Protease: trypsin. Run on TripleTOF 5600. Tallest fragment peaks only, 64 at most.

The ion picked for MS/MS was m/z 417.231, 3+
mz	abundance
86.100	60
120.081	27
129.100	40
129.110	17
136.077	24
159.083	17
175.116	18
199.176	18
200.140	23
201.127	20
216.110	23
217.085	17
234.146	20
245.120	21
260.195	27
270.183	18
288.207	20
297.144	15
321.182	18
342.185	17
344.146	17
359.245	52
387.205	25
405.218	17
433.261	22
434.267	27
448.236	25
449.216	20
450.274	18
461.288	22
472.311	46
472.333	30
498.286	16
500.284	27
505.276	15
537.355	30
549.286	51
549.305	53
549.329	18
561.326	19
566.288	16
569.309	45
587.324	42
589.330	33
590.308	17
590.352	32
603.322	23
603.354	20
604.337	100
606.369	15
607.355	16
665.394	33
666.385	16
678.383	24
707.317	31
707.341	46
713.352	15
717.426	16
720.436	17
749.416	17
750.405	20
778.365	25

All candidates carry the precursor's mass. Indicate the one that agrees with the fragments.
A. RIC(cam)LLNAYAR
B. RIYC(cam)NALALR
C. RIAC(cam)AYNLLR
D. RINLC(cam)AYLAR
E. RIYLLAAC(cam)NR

Select B (RIYC(cam)NALALR). Ion matches (b and y): 1 for A, 8 for B, 4 for C, 2 for D and 2 for E.

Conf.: strong, 90%
Interpreted peaks: y1 at 175.116 | y2 at 288.207 | y3 at 359.245 | y4 at 472.333 | b3 at 433.261 | b4++ at 297.144 | b5 at 707.341 | b6 at 778.365 | imm(L/I) at 86.100 | imm(Y) at 136.077
Probable second peptide in the scan: RTELSIDISSK/3 at m/z 416.90, with y2 at 234.146 | y3 at 321.182 | b3 at 387.205 | y4 at 434.267 | b5 at 587.324 | y7 at 749.416